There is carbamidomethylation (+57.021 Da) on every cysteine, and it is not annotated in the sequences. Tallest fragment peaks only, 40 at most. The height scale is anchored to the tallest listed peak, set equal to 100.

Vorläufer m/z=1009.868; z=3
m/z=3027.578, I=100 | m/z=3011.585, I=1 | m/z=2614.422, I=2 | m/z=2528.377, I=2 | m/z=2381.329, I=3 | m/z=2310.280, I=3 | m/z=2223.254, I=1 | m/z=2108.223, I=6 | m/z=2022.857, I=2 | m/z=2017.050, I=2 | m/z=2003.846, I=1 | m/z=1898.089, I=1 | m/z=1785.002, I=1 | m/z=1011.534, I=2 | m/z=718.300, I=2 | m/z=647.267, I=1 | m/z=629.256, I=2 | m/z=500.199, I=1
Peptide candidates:
1. [-18.0106]-EATESFASDPILYRPVAVALDTKGPEIR	0.30
Measured neutral mass: 3026.582 Da
Peak assignments:
m/z 500.199: b5
m/z 629.256: b6-H2O
m/z 647.267: b6
m/z 718.300: b7
m/z 1785.002: y16
m/z 1898.089: y17
m/z 2108.223: y19
m/z 2223.254: y20
m/z 2310.280: y21
m/z 2381.329: y22
m/z 2528.377: y23
m/z 3027.578: prec

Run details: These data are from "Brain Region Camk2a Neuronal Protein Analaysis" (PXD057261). The sample material stems from Mus musculus. Camk2a+ excitatory neurons in mice were labelled in vivo with a cell-type-specific BONCAT tool (mutant PheRS expressed under Camk2a-Cre), brain regions were dissected, and labelled nascent proteins were enriched and analysed by LC-MS. These runs compare cortex from a BONCAT transgenic mouse with a wild-type background control to identify labelled neuronal proteins. Conditions of this sample: extract: BONCAT-labelled protein enrichment (DBCO beads). Enzyme: trypsin. Instrument of acquisition: timsTOF Pro.